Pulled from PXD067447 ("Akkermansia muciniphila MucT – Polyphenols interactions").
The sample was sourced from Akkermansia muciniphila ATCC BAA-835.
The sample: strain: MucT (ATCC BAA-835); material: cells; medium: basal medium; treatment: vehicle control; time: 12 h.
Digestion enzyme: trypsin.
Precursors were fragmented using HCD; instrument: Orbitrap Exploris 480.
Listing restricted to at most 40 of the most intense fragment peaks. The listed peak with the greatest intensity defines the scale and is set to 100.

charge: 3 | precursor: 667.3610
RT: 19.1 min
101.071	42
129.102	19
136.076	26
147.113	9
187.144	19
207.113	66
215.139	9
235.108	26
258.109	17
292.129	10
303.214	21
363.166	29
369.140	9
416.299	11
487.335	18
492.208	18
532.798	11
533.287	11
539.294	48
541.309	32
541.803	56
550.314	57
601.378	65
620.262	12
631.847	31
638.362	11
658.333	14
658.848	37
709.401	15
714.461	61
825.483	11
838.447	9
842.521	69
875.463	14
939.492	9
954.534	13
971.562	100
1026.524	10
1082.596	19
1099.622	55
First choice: TLQKAGFEVSTEAVPASHK
Estimated confidence: high, 90%
Next best: -
Monoisotopic mass: 1999.0375 Da
Share of listed intensity explained: 19%
Bonds covered: 9 of 18
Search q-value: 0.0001
Protein's organism: Akkermansia muciniphila
Observed mass: 1999.061 Da
Order not fixed by the main ion series: T1-L2, Q3-E8, P15-H18
Marked peaks:
101.071	42 immonium Q
129.102	19 y1-H2O
136.076	26 unknown
147.113	9 y1
187.144	19 a2
207.113	66 unknown
215.139	9 b2
235.108	26 unknown
258.109	17 unknown
292.129	10 unknown
303.214	21 unknown
363.166	29 unknown
369.140	9 unknown
416.299	11 unknown
487.335	18 unknown
492.208	18 unknown
532.798	11 unknown
533.287	11 unknown
539.294	48 y5
541.309	32 unknown
541.803	56 unknown
550.314	57 unknown
601.378	65 unknown
620.262	12 unknown
631.847	31 unknown
638.362	11 y6
658.333	14 unknown
658.848	37 unknown
709.401	15 y7
714.461	61 unknown
825.483	11 unknown
838.447	9 y8
842.521	69 unknown
875.463	14 b8
939.492	9 y9
954.534	13 unknown
971.562	100 unknown
1026.524	10 y10
1082.596	19 unknown
1099.622	55 unknown